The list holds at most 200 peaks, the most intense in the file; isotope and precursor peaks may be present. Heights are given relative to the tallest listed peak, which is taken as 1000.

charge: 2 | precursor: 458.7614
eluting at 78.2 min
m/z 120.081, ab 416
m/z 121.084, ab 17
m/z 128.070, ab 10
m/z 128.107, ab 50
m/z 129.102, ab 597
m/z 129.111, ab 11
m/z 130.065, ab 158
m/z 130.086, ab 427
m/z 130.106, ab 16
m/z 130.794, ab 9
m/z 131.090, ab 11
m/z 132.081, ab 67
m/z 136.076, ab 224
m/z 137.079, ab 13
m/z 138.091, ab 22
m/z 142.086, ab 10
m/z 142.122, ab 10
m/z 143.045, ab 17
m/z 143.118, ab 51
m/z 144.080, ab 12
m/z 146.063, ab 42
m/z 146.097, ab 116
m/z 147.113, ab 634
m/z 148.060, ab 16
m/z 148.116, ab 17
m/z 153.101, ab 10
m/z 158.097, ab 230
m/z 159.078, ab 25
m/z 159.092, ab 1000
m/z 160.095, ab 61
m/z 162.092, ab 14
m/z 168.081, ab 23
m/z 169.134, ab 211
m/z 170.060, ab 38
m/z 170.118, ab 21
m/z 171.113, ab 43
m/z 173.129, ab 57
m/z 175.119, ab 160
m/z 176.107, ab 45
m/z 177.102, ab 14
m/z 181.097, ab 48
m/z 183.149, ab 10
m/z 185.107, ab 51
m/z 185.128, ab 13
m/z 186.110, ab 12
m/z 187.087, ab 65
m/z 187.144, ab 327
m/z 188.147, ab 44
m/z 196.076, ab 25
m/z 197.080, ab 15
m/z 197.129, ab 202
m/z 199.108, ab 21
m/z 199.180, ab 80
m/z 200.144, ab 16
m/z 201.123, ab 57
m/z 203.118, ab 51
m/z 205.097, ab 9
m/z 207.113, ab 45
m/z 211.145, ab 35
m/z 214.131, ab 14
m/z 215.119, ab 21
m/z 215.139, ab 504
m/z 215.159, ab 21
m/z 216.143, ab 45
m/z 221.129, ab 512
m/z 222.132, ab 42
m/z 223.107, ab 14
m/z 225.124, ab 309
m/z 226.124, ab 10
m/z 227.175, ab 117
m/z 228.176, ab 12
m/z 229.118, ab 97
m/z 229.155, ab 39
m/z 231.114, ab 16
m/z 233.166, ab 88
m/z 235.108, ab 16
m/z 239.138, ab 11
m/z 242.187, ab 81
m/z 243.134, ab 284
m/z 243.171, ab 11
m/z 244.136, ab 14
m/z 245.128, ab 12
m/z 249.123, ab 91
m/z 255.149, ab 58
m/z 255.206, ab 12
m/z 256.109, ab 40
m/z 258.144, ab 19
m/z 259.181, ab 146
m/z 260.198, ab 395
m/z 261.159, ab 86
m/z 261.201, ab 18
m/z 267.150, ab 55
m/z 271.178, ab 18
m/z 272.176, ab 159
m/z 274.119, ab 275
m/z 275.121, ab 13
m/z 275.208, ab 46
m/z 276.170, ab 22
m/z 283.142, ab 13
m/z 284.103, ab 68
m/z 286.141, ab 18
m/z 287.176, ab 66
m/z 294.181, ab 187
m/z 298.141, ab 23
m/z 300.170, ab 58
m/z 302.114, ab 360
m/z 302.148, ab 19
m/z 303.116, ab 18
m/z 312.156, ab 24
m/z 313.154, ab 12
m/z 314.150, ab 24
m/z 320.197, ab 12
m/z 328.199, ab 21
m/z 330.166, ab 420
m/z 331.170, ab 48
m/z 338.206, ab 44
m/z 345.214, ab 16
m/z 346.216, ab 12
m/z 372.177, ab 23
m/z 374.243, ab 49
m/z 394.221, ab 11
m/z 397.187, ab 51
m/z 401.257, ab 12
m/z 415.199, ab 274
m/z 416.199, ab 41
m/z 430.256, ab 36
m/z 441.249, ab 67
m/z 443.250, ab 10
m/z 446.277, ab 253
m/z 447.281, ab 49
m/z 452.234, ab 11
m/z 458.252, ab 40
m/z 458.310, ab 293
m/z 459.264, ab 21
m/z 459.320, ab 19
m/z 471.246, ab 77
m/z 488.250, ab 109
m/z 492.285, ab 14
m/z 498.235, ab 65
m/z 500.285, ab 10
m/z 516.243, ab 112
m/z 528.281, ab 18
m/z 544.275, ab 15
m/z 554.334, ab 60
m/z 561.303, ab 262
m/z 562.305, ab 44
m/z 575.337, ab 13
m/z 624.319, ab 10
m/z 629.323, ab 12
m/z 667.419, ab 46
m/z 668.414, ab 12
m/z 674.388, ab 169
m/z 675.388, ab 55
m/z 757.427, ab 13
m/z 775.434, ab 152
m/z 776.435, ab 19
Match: (+42.01)-VTIDWLK (confidence 0.90)
Chemical formula: C44H69N9O12
Mass error: +1.8 ppm
Share of listed intensity explained: 47%
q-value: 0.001
Protein: 8-amino-7-oxononanoate synthase (TDE_2194, Q73KM3)
Organism: Treponema denticola
Observed mass: 915.508 Da
Labelled peaks:
- 129.102: y1-H2O
- 130.086: y1-NH3
- 131.090: y1-NH3 isotope
- 142.086: b1
- 147.113: y1
- 148.116: y1 isotope
- 159.092: imm. W
- 160.095: imm. W isotope
- 215.139: a2
- 216.143: a2 isotope
- 225.124: b2-H2O
- 242.187: y2-H2O
- 243.134: b2
- 243.171: y2-NH3
- 244.136: b2 isotope
- 260.198: y2
- 261.201: y2 isotope
- 312.156: int(TID-H2O)
- 330.166: int(TID)
- 331.170: int(TID) isotope
- 338.206: b3-H2O
- 415.199: int(IDW)
- 416.199: int(IDW) isotope
- 443.250: a4
- 446.277: y3
- 447.281: y3 isotope
- 471.246: b4
- 516.243: int(TIDW)
- 528.281: int(IDWL)
- 544.275: y4-NH3
- 561.303: y4
- 562.305: y4 isotope
- 674.388: y5
- 675.388: y5 isotope
- 757.427: y6-H2O
- 775.434: y6
- 776.435: y6 isotope

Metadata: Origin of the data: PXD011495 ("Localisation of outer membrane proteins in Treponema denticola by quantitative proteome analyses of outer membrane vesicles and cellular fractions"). Taxonomy: Treponema denticola ATCC 35405. Sample conditions: strain: ATCC 35405. The digesting enzyme was trypsin. These are HCD spectra acquired on Q Exactive.